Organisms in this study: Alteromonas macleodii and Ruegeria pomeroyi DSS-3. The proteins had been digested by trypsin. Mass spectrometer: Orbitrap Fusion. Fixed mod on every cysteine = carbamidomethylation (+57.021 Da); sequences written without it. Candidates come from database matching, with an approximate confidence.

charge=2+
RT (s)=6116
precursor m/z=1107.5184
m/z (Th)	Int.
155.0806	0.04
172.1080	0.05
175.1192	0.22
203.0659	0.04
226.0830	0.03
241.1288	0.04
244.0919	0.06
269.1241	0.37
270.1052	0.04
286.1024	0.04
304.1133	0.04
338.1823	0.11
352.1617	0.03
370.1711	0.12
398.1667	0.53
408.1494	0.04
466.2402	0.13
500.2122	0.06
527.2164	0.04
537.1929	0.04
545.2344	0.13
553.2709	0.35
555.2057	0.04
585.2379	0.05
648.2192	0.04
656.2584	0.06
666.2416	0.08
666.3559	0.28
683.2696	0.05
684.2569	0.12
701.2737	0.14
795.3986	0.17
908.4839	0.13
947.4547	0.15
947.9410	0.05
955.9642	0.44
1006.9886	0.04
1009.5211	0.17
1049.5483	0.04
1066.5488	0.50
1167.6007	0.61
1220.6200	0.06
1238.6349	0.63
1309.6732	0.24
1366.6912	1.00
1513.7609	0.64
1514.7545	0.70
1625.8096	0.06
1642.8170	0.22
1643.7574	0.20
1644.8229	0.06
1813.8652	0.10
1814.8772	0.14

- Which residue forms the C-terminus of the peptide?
  R (arginine).

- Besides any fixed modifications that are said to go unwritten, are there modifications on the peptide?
  The answer is no.

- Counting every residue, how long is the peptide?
  Residue count: 22.

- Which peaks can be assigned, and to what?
  y14 at 1366.6912 | y15 13C at 1514.7545 | y15 at 1513.7609 | y12 at 1238.6349 | y11 at 1167.6007 | int PGNE at 398.1667 | y10 at 1066.5488 | y19^2+ at 955.9642 | int PGN at 269.1241 | y5 at 553.2709 | y6 at 666.3559 | y13 at 1309.6732 | y1 at 175.1192 | y16 at 1642.8170 | b17-H2O at 1643.7574 | y7 at 795.3986 | y9 at 1009.5211 | y19-NH3^2+ at 947.4547 | y18 13C at 1814.8772 | b7 at 701.2737 | y8 at 908.4839 | y4 at 466.2402 | int PGNEF at 545.2344 | int TPGN at 370.1711 | y2 at 338.1823 | y18 at 1813.8652 | y12-H2O at 1220.6200 | int NE at 244.0919 | b7-H2O at 683.2696 | int PG at 155.0806 | b3-H2O at 286.1024 | b2 at 203.0659 | b6-NH3 at 555.2057 | b3 at 304.1133 | int NE-H2O at 226.0830

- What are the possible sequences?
  SDTPGNEFGAATGTLELSGAYR - 0.99

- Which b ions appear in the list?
  b2, b3 and b7.

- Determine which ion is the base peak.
  The ion at m/z 1366.6912 is y14, corresponding to the last 14 residues (GAATGTLELSGAYR), charge 1+.

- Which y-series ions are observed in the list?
  y1, y2, y4, y5, y6, y7, y8, y9, y10, y11, y12, y13, y14, y15, y16, y18 and y19.